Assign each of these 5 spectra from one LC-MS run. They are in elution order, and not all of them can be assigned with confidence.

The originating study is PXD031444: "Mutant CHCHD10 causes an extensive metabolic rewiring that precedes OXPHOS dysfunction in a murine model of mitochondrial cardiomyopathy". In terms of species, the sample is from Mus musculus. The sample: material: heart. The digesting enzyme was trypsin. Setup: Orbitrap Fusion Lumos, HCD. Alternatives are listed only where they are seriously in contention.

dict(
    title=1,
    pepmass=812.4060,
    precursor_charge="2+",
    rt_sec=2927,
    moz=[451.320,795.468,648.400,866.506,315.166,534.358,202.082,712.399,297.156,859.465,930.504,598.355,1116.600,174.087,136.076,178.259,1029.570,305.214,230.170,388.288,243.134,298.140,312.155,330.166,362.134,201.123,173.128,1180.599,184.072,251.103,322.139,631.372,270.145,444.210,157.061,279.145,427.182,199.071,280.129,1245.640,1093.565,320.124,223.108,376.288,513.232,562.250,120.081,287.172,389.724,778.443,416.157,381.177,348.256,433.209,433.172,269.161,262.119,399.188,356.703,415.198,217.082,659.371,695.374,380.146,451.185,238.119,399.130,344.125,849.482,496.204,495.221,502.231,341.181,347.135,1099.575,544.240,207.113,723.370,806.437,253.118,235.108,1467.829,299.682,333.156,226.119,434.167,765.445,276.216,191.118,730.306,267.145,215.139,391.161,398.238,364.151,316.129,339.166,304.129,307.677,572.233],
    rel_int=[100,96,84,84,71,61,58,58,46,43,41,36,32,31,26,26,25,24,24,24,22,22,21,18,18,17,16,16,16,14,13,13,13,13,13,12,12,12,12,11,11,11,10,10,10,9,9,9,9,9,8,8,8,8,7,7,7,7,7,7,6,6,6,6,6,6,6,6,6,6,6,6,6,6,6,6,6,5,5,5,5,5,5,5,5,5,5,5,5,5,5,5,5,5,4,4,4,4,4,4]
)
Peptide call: NSLESYAFNM(ox)K(tmtpro) (secure)
Elemental formula: C65[13C]7H111N15[15N]2O23S; Precursor error: +2.4 ppm; Matched intensity: 68%
Interpreted peaks: 120.081 (immonium F) | 136.076 (immonium Y) | 174.087 (a2) | 184.072 (b2-H2O) | 202.082 (b2) | 287.172 (a3) | 297.156 (b3-H2O) | 298.140 (b3-NH3) | 304.129 (int. SYA-H2O) | 305.214 (whole tag) | 312.155 (int. SLE-H2O) | 315.166 (b3) | 322.139 (int. SYA) | 330.166 (int. SLE) | 333.156 (int. AFN) | 362.134 (int. ESY-H2O) | 380.146 (int. ESY) | 427.182 (b4-NH3) | 444.210 (b4) | 451.185 (int. ESYA) | 451.320 (y1) | 513.232 (b5-H2O) | 534.358 (y2-CH4SO) | 598.355 (y2) | 648.400 (y3-CH4SO) | 695.374 (y3-NH3) | 712.399 (y3) | 795.468 (y4-CH4SO) | 859.465 (y4) | 866.506 (y5-CH4SO) | 930.504 (y5) | 1029.570 (y6-CH4SO) | 1093.565 (y6) | 1116.600 (y7-CH4SO) | 1180.599 (y7) | 1245.640 (y8-CH4SO)

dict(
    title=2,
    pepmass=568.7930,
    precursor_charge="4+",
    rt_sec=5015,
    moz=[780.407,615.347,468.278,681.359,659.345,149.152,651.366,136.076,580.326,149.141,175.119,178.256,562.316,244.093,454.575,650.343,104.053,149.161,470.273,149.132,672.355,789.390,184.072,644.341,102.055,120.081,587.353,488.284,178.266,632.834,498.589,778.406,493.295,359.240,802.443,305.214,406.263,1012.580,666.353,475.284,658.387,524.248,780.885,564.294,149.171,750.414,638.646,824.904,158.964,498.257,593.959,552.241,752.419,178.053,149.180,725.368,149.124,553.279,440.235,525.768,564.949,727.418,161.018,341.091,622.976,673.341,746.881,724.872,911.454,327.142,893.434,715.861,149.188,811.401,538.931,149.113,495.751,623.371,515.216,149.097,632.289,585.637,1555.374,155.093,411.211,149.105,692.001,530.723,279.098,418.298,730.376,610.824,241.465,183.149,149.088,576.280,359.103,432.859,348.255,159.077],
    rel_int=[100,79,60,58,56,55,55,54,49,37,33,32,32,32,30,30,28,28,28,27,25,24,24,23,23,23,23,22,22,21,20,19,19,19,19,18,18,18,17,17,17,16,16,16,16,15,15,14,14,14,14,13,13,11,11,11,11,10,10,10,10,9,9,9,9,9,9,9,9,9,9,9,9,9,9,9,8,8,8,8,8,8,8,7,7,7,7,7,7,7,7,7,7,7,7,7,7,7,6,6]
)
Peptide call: none found

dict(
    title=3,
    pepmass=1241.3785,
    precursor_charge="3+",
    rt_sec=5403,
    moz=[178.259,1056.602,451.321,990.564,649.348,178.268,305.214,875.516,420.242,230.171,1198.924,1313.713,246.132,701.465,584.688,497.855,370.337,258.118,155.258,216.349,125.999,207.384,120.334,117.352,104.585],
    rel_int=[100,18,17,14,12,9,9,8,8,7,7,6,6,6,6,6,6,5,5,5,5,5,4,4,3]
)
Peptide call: (tmtpro)-DTQLITVDEK(tmtpro)LDITTLTGVPEEHIK(tmtpro) as its M+1 isotope (probable)
Elemental formula: C147[13C]21H281N33[15N]6O53; Matched intensity: 33%
Interpreted peaks: 305.214 (whole tag) | 420.242 (b1) | 451.321 (y1) | 649.348 (b3) | 701.465 (y3) | 875.516 (b5) | 990.564 (b12²⁺) | 1056.602 (y6)

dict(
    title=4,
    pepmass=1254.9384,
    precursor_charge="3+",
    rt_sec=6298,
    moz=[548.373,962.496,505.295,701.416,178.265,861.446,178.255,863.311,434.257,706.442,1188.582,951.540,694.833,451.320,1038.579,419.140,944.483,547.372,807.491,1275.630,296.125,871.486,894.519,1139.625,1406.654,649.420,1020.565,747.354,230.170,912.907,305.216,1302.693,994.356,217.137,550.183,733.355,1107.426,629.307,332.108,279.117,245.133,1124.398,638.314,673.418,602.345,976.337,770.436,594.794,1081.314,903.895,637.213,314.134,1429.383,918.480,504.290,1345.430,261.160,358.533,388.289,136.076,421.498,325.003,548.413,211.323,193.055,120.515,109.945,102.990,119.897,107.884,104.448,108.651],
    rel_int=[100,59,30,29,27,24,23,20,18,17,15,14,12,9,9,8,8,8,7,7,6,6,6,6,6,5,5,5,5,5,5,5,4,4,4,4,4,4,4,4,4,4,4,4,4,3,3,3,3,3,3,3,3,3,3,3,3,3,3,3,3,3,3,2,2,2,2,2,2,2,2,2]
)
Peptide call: (tmtpro)-EAPVC(cam)TPESMSSEDMLFMLYTSGSTGTPK(tmtpro) as its M+1 isotope (secure)
Elemental formula: C149[13C]14H259N33[15N]4O55S4; Matched intensity: 68%
Interpreted peaks: 136.076 (immonium Y) | 217.137 (int. ML-CO) | 245.133 (int. ML) | 261.160 (int. LF) | 279.117 (int. FM) | 296.125 (int. PES-H2O) | 305.216 (whole tag) | 314.134 (int. PES) | 332.108 (int. SED) | 419.140 (int. SSED) | 434.257 (b1) | 451.320 (y1) | 505.295 (b2) | 548.373 (y2) | 602.345 (b3) | 649.420 (y3) | 673.418 (a4) | 701.416 (b4) | 706.442 (y4) | 807.491 (y5) | 861.446 (b5) | 894.519 (y6) | 944.483 (b6-H2O) | 951.540 (y7) | 962.496 (b6) | 1020.565 (y8-H2O) | 1038.579 (y8) | 1139.625 (y9) | 1188.582 (b8) | 1275.630 (b9) | 1302.693 (y10) | 1406.654 (b10)

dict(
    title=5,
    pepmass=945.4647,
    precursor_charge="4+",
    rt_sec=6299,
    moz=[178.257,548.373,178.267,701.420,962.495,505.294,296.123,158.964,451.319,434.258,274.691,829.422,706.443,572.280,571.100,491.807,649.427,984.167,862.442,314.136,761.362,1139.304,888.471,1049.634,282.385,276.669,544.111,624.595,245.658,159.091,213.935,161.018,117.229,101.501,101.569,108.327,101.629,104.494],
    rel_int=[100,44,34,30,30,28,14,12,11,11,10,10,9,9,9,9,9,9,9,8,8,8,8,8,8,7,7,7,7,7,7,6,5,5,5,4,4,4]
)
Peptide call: (tmtpro)-EAPVC(cam)TPESM(ox)SSEDMLFMLYTSGSTGTPK(tmtpro) as its M+1 isotope (outside chance); alternatively (tmtpro)-EAPVC(cam)TPESMSSEDMLFM(ox)LYTSGSTGTPK(tmtpro) as its M+1 isotope (outside chance); alternatively (tmtpro)-EAPVC(cam)TPESMSSEDM(ox)LFMLYTSGSTGTPK(tmtpro) as its M+1 isotope (outside chance); alternatively (tmtpro)-EAPVC(cam)TP(ox)ESMSSEDMLFMLYTSGSTGTPK(tmtpro) as its M+1 isotope (outside chance)
Interpreted peaks (first sequence): 274.691 (y2²⁺) | 296.123 (int. PES-H2O) | 314.136 (int. PES) | 434.258 (b1) | 451.319 (y1) | 505.294 (b2) | 548.373 (y2) | 649.427 (y3) | 701.420 (b4) | 706.443 (y4) | 962.495 (b6)